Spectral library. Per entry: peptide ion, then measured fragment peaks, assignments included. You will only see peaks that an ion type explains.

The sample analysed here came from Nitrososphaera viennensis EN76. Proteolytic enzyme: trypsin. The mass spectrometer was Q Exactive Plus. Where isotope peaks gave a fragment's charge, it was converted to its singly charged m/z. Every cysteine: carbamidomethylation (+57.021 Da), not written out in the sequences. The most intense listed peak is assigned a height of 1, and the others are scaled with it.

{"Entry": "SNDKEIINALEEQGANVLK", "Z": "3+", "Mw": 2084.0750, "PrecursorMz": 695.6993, "masses": [147.113,157.133,158.092,185.128,186.087,202.082,215.139,228.134,243.109,243.134,260.197,299.172,342.178,359.266,372.175,473.309,544.344,556.237,574.248,601.366,687.330,712.399,729.427,800.411,840.458,855.395,858.465,897.432,914.456,968.475,969.494,985.494,987.511,1100.596], "heights": [0.38,0.12,0.05,0.04,0.08,0.12,0.12,0.13,0.06,0.18,0.32,0.14,0.11,0.08,0.04,0.20,0.12,0.06,0.20,0.85,0.50,0.31,0.25,0.43,0.12,0.08,0.76,0.16,0.38,0.18,0.29,0.89,1.00,0.19], "ann": ["y1","internal AL-28","internal NA-28","internal AL","internal NA","b2","internal EI-28","internal IN","internal GAN","internal EI","y2","internal INA","internal GANV","y3","internal LEE","y4","y5","b5-18","b5","y6","b6","y7-17","y7","b7","y8-18","b16-17(2+)","y8","b8-17","b8","b9-17","y9-18","b9","y9","y10"]}
Confidence: confident

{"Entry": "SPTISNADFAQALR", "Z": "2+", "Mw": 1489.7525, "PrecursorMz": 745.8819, "masses": [120.081,157.098,175.119,181.097,185.092,199.107,268.129,286.139,371.231,381.213,399.224,487.300,705.399,820.427,891.463,1005.506,1075.521,1092.540,1205.622,1306.653], "heights": [0.03,0.24,0.14,0.04,0.25,0.04,0.34,0.29,0.07,0.08,0.05,0.03,0.24,0.25,0.22,0.32,0.06,1.00,0.24,0.16], "ann": ["imm. F","a2","y1","internal PT-18","b2","internal PT","b3-18","b3","a4","b4-18","b4","y4","y6","y7","y8","y9","y10-17","y10","y11","y12"]}
Confidence: confident

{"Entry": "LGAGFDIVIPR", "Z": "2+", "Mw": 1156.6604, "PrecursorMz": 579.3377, "masses": [86.097,101.071,120.081,129.066,143.118,158.092,171.113,175.119,186.087,224.139,242.150,255.145,263.102,271.176,272.172,276.134,299.172,320.125,333.157,385.256,484.324,561.270,597.408,656.336,712.435,859.502,916.525,987.560,1044.581], "heights": [1.00,0.04,0.29,0.02,0.10,0.01,0.70,0.09,0.07,0.01,0.13,0.13,0.03,0.04,0.40,0.02,0.03,0.03,0.07,0.24,0.53,0.03,0.39,0.02,0.61,0.15,0.46,0.14,0.48], "ann": ["imm. L/I","internal GA-28","imm. F","internal GA","a2","y1-17","b2","y1","internal GAG","b3-18","b3","y2-17","internal FD","a4","y2","internal AGF","b4","internal GFD","internal GAGF","y3","y4","b6","y5","b7-18","y6","y7","y8","y9","y10"]}
Confidence: confident

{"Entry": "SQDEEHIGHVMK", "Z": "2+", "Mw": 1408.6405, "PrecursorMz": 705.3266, "masses": [104.053,110.072,129.102,130.086,147.113,195.087,198.088,199.071,216.098,245.077,260.143,278.154,294.156,308.172,314.098,331.125,374.119,377.221,460.169,514.278,517.221,566.751,571.300,589.210,597.785,632.275,684.386,698.269,726.270,821.449,896.367,950.488,1005.438,1033.432,1079.528,1132.492,1176.551,1194.556,1409.645], "heights": [0.12,0.22,0.53,0.28,0.51,0.04,0.02,0.12,0.63,0.06,0.13,1.00,0.13,0.07,0.09,0.34,0.04,0.23,0.05,0.11,0.26,0.14,0.54,0.06,0.04,0.02,0.28,0.11,0.36,0.41,0.08,0.21,0.04,0.40,0.21,0.26,0.04,0.51,0.78], "ann": ["imm. M","imm. H","y1-18","y1-17","y1","internal GH","b2-18","b2-17","b2","internal DE","y2-18","y2","internal GHV","internal HIG","b3-17","b3","internal DEE","y3","b4","y4","b9(2+)","b10(2+)","y5","b5","y10(2+)","b11(2+)","y6","a6","b6","y7","b8","y8","a9","b9","y9","b10","y10-18","y10","parent"]}
Confidence: confident